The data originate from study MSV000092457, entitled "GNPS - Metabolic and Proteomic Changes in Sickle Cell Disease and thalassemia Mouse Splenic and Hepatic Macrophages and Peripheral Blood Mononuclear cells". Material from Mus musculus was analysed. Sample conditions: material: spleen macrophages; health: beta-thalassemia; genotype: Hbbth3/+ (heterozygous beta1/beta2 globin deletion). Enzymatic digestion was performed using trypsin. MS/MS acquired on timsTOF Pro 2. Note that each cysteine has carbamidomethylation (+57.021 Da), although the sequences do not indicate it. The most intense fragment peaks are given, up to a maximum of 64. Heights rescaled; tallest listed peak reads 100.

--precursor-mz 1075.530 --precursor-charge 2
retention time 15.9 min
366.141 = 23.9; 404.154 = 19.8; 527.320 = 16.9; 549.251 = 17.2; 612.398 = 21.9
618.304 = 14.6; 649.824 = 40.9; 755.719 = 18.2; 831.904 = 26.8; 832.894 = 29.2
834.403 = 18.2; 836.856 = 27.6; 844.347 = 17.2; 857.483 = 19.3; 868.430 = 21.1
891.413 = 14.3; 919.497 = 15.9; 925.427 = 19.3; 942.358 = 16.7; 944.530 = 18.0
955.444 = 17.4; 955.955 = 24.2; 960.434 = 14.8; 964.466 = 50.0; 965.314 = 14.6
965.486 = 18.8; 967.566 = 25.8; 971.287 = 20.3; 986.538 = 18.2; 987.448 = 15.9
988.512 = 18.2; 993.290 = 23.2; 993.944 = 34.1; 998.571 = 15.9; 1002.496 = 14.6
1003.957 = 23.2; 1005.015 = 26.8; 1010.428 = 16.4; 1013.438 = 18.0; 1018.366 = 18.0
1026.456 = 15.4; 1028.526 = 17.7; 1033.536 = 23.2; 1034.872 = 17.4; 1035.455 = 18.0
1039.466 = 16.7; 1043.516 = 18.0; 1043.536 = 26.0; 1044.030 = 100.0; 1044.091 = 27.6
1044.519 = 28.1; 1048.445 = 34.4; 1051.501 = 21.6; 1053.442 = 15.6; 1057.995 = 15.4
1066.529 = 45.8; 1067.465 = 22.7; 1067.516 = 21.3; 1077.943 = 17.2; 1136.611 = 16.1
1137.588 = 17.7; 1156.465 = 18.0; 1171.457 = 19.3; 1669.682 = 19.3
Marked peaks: 404.154: y3-NH3 | 549.251: y4 | 612.398: b5 | 993.944: b16-NH3^2 | 1053.442: y8 | 1066.529: precursor-H2O^2
Peptide call: LKKLEEDQIIM(ox)EDQNCK [toss-up]
Neutral mass: 2149.045 Da